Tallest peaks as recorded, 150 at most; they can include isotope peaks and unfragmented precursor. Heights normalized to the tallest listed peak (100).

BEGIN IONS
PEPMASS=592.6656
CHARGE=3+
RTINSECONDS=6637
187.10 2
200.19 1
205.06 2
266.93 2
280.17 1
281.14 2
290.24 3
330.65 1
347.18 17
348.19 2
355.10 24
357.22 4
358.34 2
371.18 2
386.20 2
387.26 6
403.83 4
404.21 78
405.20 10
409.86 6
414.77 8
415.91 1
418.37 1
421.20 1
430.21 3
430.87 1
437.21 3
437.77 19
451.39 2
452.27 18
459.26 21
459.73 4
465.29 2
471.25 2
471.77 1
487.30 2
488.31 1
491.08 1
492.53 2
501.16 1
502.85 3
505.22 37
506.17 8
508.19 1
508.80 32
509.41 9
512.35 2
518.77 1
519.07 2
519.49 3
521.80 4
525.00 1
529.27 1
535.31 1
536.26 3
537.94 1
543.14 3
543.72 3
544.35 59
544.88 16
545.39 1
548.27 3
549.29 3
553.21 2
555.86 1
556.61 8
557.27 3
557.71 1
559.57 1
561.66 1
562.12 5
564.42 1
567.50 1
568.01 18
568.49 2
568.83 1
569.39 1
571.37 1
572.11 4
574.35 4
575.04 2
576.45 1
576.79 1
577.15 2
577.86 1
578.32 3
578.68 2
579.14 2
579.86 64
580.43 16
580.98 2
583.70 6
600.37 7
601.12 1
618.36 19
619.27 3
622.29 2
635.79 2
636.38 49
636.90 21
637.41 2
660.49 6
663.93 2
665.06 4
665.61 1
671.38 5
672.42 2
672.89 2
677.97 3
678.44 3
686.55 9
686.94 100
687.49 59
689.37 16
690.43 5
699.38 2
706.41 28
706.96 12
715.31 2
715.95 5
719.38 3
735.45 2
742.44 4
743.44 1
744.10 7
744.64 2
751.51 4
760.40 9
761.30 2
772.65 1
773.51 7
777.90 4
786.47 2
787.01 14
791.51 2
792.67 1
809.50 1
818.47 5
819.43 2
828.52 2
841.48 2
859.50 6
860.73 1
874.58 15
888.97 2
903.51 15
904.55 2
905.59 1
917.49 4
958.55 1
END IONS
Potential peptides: {"[TMTpro]-DIADVVVAALTGGDR": "almost certain, 99%"}
Modified residues: a TMTpro tag on the N-terminus; Formula: C70[13C]7H131N19[15N]2O26; Monoisotopic mass: 1774.9750 Da; Matched intensity: 52%; Bond coverage: 10 of 14; From protein: NAD(P)-binding domain-containing protein (KY5_6352c, A0A291QHT2); Neutral mass: 1774.975 Da; Order not shown by the fragments: D1-D4, D14-R15
Fragment ions:
| m/z | ion |
|---|---|
| 290.24 | y2 |
| 347.18 | y3 |
| 386.20 | y4-H2O |
| 404.21 | y4 |
| 405.20 | y4 isotope |
| 430.21 | y9(2+) |
| 459.26 | b6(2+) |
| 505.22 | y5 |
| 506.17 | y5 isotope |
| 508.80 | b7(2+) |
| 544.35 | b8(2+) |
| 579.86 | b9(2+) |
| 618.36 | y6 |
| 619.27 | y6 isotope |
| 636.38 | b10(2+) |
| 686.94 | b11(2+) |
| 689.37 | y7 |
| 690.43 | y7 isotope |
| 706.41 | b12-H2O(2+) |
| 719.38 | b4 |
| 760.40 | y8 |
| 761.30 | y8 isotope |
| 818.47 | b5 |
| 819.43 | b5 isotope |
| 859.50 | y9 |
| 917.49 | b6 |

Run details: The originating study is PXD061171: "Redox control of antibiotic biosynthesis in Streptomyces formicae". Sample: Streptomyces formicae. Sample conditions: material: whole-cell biomass; medium: SFM agar; time: 5 days growth. For digestion, trypsin was used. Data were collected with CID fragmentation on Orbitrap Eclipse. Fragment tolerance: 0.5 m/z.